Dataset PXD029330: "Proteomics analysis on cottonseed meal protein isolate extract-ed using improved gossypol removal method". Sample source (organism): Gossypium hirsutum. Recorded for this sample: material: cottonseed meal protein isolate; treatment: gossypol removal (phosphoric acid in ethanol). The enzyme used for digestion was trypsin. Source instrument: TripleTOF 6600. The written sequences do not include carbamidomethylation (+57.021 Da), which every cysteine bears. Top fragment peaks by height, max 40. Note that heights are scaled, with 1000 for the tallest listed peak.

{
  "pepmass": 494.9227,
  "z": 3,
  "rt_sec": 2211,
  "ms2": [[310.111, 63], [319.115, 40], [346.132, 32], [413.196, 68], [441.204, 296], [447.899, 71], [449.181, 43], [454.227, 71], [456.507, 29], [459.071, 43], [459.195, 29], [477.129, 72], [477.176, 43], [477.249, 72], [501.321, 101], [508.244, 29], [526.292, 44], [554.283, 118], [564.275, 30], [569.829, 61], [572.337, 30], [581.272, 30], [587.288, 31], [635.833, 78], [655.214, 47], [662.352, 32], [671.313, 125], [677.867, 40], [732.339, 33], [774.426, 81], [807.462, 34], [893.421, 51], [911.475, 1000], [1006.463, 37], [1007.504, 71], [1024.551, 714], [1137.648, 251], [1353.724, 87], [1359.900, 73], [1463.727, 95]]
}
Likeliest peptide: ESELISENHLGVR
Posterior probability: 0.90
Modified residues: none | Calculated mass: 1481.7474 Da | Error: -0.8 ppm | Intensity explained: 57% | Bonds covered: 4 of 12 | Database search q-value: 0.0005 | Observed mass: 1481.746 Da
Fragment assignments:
  911.475 y8
  1024.551 y9
  1137.648 y10
  1353.724 y12
  441.204 b4-H2O
  554.283 b5-H2O